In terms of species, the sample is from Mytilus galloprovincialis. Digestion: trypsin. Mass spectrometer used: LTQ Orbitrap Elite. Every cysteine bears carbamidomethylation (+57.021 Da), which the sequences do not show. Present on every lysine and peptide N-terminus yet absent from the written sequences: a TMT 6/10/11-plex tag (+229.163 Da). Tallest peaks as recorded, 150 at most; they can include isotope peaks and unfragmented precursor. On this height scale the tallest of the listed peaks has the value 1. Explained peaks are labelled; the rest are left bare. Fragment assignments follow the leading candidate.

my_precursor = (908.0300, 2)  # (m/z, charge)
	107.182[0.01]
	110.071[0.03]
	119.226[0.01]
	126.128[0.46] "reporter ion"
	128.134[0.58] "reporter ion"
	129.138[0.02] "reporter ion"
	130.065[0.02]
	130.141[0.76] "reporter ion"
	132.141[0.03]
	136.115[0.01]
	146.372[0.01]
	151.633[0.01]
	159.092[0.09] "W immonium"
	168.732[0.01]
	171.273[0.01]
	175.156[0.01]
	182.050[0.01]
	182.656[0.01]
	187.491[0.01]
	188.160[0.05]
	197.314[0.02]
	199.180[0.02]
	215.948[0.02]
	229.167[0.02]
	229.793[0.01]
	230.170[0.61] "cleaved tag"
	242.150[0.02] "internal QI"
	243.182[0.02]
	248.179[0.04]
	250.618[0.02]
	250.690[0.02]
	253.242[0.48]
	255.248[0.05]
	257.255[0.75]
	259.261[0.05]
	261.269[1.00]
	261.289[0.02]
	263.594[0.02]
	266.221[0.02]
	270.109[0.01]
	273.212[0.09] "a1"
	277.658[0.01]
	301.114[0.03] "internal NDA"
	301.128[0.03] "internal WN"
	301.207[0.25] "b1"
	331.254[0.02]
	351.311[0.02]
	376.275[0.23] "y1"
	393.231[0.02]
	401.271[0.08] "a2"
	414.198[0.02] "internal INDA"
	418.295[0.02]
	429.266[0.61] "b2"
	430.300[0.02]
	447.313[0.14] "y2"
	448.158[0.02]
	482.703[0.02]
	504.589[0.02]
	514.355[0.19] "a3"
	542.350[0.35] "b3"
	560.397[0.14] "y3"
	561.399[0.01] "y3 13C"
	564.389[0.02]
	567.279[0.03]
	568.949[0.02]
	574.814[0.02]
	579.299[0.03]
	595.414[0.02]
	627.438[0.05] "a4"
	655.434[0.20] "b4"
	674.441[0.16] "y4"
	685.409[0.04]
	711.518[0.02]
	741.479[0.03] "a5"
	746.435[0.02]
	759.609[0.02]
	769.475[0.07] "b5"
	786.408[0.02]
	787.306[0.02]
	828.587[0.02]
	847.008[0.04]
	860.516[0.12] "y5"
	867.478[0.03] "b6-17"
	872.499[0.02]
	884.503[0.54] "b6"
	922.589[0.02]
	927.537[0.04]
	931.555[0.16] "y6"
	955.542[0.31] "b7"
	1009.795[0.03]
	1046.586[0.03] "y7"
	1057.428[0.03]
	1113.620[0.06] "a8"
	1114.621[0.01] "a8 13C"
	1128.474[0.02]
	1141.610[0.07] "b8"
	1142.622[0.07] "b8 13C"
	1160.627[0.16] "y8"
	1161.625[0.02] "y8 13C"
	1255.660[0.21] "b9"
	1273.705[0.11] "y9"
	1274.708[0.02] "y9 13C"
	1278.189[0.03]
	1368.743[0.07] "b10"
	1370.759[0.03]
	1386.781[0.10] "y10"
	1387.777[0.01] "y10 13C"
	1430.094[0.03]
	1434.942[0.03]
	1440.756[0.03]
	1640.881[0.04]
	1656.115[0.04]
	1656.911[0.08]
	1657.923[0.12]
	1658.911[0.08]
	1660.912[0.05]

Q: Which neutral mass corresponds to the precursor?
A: Using (m/z − 1.00728) × 2, the mass is 1814.045 Da.

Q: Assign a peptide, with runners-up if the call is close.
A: AQIINDAWNLAK
Posterior probability: 99%

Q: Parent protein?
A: Aminopeptidase (MGAL_10B092216A, A0A8B6HNS1), residues 646 to 657; the same sequence is also encoded elsewhere (other genes: 1).

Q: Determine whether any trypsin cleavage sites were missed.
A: Missed sites: 0.

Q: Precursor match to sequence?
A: A theoretical m/z of 908.0301 puts the error at -0.1 ppm.

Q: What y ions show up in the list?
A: y1, y2, y3, y4, y5, y6, y7, y8, y9 and y10.